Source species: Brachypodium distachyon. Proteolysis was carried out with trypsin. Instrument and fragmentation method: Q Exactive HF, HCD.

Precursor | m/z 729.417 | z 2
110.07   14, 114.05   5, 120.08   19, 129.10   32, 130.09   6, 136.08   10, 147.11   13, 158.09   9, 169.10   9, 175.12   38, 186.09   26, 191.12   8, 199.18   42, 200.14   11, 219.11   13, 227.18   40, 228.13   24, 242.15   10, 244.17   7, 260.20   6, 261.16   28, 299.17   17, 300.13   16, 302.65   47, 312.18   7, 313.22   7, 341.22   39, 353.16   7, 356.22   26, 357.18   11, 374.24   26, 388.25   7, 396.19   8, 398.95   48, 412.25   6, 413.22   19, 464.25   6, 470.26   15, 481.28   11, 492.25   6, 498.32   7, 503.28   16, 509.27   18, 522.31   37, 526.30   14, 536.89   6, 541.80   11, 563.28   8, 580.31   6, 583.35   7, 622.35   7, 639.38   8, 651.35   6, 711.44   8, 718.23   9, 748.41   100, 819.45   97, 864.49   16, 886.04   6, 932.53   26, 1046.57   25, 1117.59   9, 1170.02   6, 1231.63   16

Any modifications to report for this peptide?
Modifications to report: none.

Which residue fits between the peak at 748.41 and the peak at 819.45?
A gap of 71.04 fits alanine (A), residue mass 71.04.

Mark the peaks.
H immonium = 110.07, y1-NH3 = 158.09, int(AP) = 169.10, y1 = 175.12, int(NA) = 186.09, a2 = 199.18, int(LN-CO) = 200.14, b2 = 227.18, int(LN) = 228.13, int(LNA) = 299.17, int(NAN) = 300.13, y2 = 312.18, a3 = 313.22, b3 = 341.22, b4 = 412.25, int(LNAN) = 413.22, b5-NH3 = 509.27, y4 = 522.31, b5 = 526.30, b6-NH3 = 622.35, b6 = 639.38, y5 = 651.35, y6 = 748.41, y7 = 819.45, y8 = 932.53, y9 = 1046.57

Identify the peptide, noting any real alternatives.
* ILNANIAPEPLHR, near certain

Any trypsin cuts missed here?
None were missed.